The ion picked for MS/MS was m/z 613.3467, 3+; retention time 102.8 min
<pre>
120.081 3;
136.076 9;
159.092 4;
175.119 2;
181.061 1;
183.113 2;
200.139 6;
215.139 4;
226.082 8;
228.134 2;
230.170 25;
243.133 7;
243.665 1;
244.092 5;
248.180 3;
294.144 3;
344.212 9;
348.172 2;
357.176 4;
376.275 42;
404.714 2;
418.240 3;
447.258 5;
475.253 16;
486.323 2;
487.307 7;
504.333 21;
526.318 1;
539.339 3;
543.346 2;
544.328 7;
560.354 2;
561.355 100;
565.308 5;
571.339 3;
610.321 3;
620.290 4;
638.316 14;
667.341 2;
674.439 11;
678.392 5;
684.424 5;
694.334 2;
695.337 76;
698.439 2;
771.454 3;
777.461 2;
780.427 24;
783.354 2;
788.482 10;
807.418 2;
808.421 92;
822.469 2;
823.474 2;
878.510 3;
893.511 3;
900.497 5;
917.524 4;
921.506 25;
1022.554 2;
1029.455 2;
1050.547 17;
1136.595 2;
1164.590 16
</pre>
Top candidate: [+229.1629]-NMYGLLENIGQK[+229.1629]
Est. probability: 0.99
Mods: a TMT 6/10/11-plex tag on the N-terminus and a TMT 6/10/11-plex tag on K12
Molecular formula: C76[13C]8H138N18[15N]2O23S
Precursor error: +0.5 ppm
Bond coverage: 11 of 11
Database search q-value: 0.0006
Protein: Probable cytochrome P450 6t1 (Cyp6t1, Q9VRI9)
Location: 166-177
Precursor neutral mass: 1837.018 Da
Residues the ladder does not order: none
Explained peaks: 136.076 immonium Y; 200.139 int(NI-CO); 215.139 int(LE-CO); 226.082 int(EN-H2O); 228.134 int(NI); 230.170 whole tag; 243.133 int(LE); 244.092 int(EN); 344.212 b1+; 357.176 int(LEN); 376.275 y1+; 447.258 a2+; 475.253 b2+; 486.323 y2-H2O+; 487.307 y2-NH3+; 504.333 y2+; 543.346 y3-H2O+; 544.328 y3-NH3+; 561.355 y3+; 610.321 a3+; 638.316 b3+; 667.341 a4+; 674.439 y4+; 695.337 b4+; 771.454 y5-NH3+; 780.427 a5+; 788.482 y5+; 808.421 b5+; 893.511 a6+; 900.497 y6-NH3+; 917.524 y6+; 921.506 b6+; 1022.554 a7+; 1050.547 b7+; 1136.595 a8+; 1164.590 b8+

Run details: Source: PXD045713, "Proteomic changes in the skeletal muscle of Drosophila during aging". The sample material stems from Drosophila melanogaster. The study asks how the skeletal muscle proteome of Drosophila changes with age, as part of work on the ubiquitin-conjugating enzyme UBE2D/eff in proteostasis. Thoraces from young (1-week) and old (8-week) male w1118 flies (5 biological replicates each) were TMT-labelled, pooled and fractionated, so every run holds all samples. The sample: run type: fraction series; strain: w1118; material: thorax (skeletal muscle), male; mixed conditions: age 1 week and 8 weeks; fraction: 7. The protein sample was treated with trypsin for digestion. How were the spectra acquired? On Orbitrap Fusion, using HCD.